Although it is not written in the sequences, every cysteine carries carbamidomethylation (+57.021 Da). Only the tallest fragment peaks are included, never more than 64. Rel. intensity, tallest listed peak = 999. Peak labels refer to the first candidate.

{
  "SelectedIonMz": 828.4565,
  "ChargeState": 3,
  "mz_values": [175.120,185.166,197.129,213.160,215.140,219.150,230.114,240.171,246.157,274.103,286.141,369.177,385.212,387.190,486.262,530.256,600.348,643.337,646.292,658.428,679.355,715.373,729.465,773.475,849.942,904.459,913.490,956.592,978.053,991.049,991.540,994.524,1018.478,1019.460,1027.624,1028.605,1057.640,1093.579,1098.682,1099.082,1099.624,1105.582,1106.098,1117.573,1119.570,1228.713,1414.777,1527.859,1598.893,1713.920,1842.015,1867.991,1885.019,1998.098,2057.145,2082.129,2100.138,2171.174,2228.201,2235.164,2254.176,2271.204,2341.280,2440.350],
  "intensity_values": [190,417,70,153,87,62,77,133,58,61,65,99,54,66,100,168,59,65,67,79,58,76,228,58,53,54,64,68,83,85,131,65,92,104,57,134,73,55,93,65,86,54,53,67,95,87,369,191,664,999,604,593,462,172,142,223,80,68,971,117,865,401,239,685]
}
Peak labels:
| m/z | ion |
|---|---|
| 175.120 | y1 |
| 185.166 | a2 |
| 197.129 | internal TI-H2O |
| 213.160 | b2 |
| 215.140 | internal TI |
| 274.103 | internal GDT |
| 286.141 | internal LGD |
| 385.212 | b4 |
| 387.190 | internal LGDT |
| 486.262 | b5 |
| 773.475 | y6 |
| 991.049 | y17-NH3++ |
| 1099.082 | y19-NH3++ |
| 1228.713 | y10 |
| 1414.777 | y12 |
| 1527.859 | y13 |
| 1598.893 | y14 |
| 1713.920 | y15 |
| 1867.991 | y16-NH3 |
| 1885.019 | y16 |
| 1998.098 | y17 |
| 2082.129 | y18-NH3 |
| 2254.176 | y20-NH3 |
| 2271.204 | y20 |
Best candidate: VLGDTIK[+43.0058]DALGENILDRVETIR
Probability correct: 0.60

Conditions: organism=Enterobacter cloacae. The sample: strain: ATCC 23355; material: cell lysate; extract: streptavidin enrichment of click-labelled proteins. Protein cleavage by trypsin. Note that the instrument was Q Exactive Plus. These are deconvoluted peaks, so an ion of higher charge, the precursor included, can appear at its 1+ m/z.